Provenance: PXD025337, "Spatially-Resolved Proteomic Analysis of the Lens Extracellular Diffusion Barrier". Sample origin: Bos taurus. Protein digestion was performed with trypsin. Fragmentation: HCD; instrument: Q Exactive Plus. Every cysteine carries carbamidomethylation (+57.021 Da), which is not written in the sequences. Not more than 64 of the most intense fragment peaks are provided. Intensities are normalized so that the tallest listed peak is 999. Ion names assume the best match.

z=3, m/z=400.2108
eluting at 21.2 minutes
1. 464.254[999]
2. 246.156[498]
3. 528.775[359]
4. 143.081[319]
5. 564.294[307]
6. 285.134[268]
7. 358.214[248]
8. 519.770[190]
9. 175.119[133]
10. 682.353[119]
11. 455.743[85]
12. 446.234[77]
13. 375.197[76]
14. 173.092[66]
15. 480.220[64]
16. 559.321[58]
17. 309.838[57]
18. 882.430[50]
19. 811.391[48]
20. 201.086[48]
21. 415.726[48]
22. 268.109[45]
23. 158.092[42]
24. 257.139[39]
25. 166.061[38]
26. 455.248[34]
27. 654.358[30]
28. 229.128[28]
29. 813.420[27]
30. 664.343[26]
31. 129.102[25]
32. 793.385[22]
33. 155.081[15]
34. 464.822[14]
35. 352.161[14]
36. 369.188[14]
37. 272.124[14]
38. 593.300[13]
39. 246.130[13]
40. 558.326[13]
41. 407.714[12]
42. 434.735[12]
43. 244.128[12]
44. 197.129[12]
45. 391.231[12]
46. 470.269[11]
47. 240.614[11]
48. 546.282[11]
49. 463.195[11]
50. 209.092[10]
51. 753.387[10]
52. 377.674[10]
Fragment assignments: 175.119: y1, 246.156: y2, 375.197: y3, 446.234: y4, 559.321: y5, 358.214: y6^2, 415.726: y7^2, 464.254: y8^2, 309.838: y8^3, 528.775: y9^2, 564.294: y10^2, 143.081: b2, 272.124: b3, 753.387: b7, 158.092: y1-17, 229.128: y2-17, 813.420: y7-17, 455.248: y8-18^2, 455.743: y8-17^2, 519.770: y9-18^2, 244.128: a3, 173.092: internal AE-28, 201.086: internal AE, 369.188: internal PDR, 470.269: internal RLAE, 682.353: internal PDRLAE
Proposed sequence: AAEPDRLAEAR
Assignment confidence: 0.99
Mods: none
Precursor error: +0.3 ppm
Share of listed intensity explained: 82%
Bond coverage: 10 of 10
Taxon: Bos taurus